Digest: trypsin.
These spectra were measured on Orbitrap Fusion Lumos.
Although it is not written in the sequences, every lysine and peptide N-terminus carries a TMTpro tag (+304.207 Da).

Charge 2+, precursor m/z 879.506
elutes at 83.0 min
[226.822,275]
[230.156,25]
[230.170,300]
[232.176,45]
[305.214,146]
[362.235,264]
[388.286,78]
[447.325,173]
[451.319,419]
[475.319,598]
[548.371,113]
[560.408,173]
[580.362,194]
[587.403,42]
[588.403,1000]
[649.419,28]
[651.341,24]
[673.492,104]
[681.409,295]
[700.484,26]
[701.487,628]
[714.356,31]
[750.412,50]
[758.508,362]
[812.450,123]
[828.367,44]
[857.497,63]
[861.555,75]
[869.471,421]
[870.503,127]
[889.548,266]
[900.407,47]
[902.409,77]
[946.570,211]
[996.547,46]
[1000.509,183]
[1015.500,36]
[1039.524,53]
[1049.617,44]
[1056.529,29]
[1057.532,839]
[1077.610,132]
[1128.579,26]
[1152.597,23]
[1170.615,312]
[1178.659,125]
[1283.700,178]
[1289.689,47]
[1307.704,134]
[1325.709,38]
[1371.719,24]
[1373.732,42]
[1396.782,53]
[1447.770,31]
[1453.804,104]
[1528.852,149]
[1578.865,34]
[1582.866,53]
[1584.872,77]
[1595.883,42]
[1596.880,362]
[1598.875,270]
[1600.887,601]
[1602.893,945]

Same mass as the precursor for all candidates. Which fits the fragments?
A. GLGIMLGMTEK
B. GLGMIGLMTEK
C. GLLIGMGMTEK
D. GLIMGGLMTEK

Pick C, GLLIGMGMTEK.

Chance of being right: 90%
Peaks accounted for: {"305.214": "tag ion", "362.235": "b1", "447.325": "a2", "451.319": "y1", "475.319": "b2", "560.408": "a3", "580.362": "y2", "588.403": "b3", "673.492": "a4", "681.409": "y3", "701.487": "b4", "758.508": "b5", "812.450": "y4", "861.555": "a6", "869.471": "y5", "870.503": "precursor-H2O^2", "889.548": "b6", "946.570": "b7", "1000.509": "y6", "1039.524": "y7-H2O", "1049.617": "a8", "1057.532": "y7", "1077.610": "b8", "1152.597": "y8-H2O", "1170.615": "y8", "1178.659": "b9", "1283.700": "y9", "1289.689": "b10-H2O", "1307.704": "b10", "1396.782": "y10"}
Looks chimeric with: TNMVVFLTPK (2+, m/z 879.53): y2 548.371, y3 649.419, b3 651.341, b4 750.412, b6 996.547